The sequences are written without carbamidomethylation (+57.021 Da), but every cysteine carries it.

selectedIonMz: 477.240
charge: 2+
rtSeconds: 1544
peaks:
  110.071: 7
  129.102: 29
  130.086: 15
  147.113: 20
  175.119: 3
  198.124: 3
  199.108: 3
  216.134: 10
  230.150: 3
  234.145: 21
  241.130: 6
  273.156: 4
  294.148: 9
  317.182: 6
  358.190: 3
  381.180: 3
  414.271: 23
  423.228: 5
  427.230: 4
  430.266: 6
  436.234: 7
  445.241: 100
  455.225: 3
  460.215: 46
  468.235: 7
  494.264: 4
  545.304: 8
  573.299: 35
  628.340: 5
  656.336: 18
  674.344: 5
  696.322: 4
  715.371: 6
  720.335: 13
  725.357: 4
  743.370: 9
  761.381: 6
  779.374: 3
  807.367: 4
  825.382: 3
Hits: {"TRSDIM(+15.99)SK": "99%"}
PTMs: oxidation on M6 | Explained intensity: 78% | Bond coverage: 5 of 7 | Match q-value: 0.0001 | Species: Dehalobacter restrictus | Residues whose order the peaks leave open: T1-R2, S3-D4
Peak identities:
129.10 y1-H2O
130.09 y1-NH3
147.11 y1
216.13 y2-H2O
234.15 y2
241.13 b2-NH3
317.18 y3-CH4SO
381.18 y3
430.27 y4-CH4SO
445.24 p-CH4SO 2+
460.22 b4
468.24 p-H2O 2+
494.26 y4
545.30 a5
573.30 b5
656.34 b6-CH4SO
696.32 y6
720.34 b6
743.37 b7-CH4SO
779.37 a7
807.37 b7

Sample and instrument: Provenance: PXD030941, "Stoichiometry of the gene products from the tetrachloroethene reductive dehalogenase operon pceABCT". The sample comes from Dehalobacter restrictus. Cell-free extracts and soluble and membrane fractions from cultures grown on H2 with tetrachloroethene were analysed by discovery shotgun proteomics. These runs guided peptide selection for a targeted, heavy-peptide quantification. Protein cleavage by trypsin. The fragmentation method was HCD, and the measurements were made on Orbitrap Exploris 480.